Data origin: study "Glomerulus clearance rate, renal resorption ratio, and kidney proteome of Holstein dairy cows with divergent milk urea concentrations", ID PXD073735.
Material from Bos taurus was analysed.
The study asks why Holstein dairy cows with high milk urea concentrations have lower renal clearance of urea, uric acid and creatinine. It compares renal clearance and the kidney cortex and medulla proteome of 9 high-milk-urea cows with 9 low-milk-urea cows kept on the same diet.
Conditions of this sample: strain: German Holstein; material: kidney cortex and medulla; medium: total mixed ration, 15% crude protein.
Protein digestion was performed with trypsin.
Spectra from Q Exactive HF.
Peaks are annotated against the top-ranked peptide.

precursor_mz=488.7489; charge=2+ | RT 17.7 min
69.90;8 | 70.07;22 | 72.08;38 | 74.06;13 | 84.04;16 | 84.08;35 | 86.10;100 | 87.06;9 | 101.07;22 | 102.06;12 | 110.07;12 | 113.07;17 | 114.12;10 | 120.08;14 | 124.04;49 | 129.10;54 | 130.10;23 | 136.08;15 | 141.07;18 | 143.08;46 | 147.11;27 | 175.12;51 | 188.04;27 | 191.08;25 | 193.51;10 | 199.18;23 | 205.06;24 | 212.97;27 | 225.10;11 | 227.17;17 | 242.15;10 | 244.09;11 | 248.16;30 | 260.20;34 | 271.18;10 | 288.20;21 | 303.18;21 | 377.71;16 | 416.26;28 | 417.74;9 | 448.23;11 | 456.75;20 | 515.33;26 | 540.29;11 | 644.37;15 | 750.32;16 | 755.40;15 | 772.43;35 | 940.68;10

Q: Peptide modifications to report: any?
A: Yes, specifically oxidation on M2.

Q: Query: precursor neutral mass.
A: 975.483 Da, the result of (m/z minus 1.00728) times 2.

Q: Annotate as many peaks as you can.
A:
y1 +R	175.12
y2 +Q	303.18
y3 +L	416.26
y4 +V	515.33
y5 +E	644.37
y6 +Q	772.43
b2 +GM(ox)	205.06
y6-17	755.40
y6-18^2	377.71
b2-64	141.07
parent-64^2	456.75
immonium V	72.08
immonium E-18	84.04
immonium L/I	86.10
immonium Q	101.07
immonium E	102.06

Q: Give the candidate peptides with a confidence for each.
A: GM(ox)QEVLQR
Assignment confidence: 99%

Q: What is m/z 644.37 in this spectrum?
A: Assignment for m/z 644.37: y5, i.e. the last 5 residues (EVLQR), charge 1+.

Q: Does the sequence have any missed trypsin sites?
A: No site was missed.

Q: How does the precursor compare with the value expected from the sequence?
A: The m/z should be 488.7477 in theory, so the error is +2.5 ppm.